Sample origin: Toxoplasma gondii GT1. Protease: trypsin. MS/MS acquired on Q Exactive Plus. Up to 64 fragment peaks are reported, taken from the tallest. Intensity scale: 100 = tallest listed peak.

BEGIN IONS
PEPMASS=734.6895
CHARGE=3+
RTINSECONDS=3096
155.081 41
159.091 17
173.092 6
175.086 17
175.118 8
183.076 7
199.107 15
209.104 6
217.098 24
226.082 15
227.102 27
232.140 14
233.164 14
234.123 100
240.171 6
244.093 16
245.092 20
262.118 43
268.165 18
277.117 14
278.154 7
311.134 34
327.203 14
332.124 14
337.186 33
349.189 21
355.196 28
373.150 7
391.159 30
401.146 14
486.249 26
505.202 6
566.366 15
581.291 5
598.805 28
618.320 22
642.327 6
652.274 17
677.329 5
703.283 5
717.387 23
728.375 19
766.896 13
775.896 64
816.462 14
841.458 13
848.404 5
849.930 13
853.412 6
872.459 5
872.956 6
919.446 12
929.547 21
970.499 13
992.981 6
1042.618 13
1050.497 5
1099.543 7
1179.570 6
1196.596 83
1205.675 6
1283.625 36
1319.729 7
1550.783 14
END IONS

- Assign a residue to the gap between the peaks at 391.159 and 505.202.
  Observed 114.043, residue mass 114.043, matched to asparagine (N).

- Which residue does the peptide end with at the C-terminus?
  It is lysine (K).

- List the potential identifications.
  1. NFENFPGLSPEELELHAMK [99%]

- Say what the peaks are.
  a2+ 234.123; y10+ 1196.596; y14++ 775.896; b2+ 262.118; int. PG 155.081; y11+ 1283.625; b3+ 391.159; y10++ 598.805; int. PGLS 355.196; int. PE 227.102; y4+ 486.249; y3+ 349.189; b2-NH3+ 245.092; y6+ 728.375; int. PGL 268.165; b5+ 652.274; int. EN 244.093; int. PE-CO 199.107; int. EN-H2O 226.082; y14+ 1550.783; int. FE 277.117; y14-H2O++ 766.896; y8+ 970.499; y7+ 841.458; y2+ 278.154; y9+ 1099.543; b3-H2O+ 373.150; y10-NH3+ 1179.570; b4+ 505.202; int. HA 209.104; int. PGLSPE 581.291
Looks chimeric with: EAQLQQWNYLLVVGEKER [z=3] - y1+ 175.118; y5+ 618.320; y6+ 717.387; y9+ 1042.618; y11+ 1319.729